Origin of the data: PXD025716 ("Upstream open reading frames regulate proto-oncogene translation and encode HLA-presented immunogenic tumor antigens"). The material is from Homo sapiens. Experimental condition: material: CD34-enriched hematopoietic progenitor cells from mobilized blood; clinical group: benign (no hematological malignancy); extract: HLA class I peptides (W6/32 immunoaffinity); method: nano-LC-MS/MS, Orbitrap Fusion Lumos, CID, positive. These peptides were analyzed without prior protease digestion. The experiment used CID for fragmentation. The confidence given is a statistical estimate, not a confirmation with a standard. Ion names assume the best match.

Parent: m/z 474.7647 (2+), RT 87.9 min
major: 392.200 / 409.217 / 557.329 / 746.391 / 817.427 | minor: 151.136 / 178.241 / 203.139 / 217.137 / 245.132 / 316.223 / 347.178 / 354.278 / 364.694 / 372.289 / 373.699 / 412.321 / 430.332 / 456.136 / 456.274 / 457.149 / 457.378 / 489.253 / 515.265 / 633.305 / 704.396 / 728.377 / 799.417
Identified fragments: y2 = 203.139, y3 = 316.223, y6 = 557.329, y7 = 704.396, b2 = 245.132, b3 = 392.200, b4 = 489.253, b6 = 633.305, b7 = 746.391, b8 = 817.427, b7-H2O = 728.377, b8-H2O = 799.417, a2 = 217.137
Likeliest peptide: MLFPGSIAL
Confidence in the match: almost certain
Mods: none; Elemental formula: C45H73N9O11S; Theoretical neutral mass: 947.5150 Da; Precursor mass error: -0.2 ppm; Bond coverage: 6 of 8; Species: Homo sapiens; Observed mass: 947.515 Da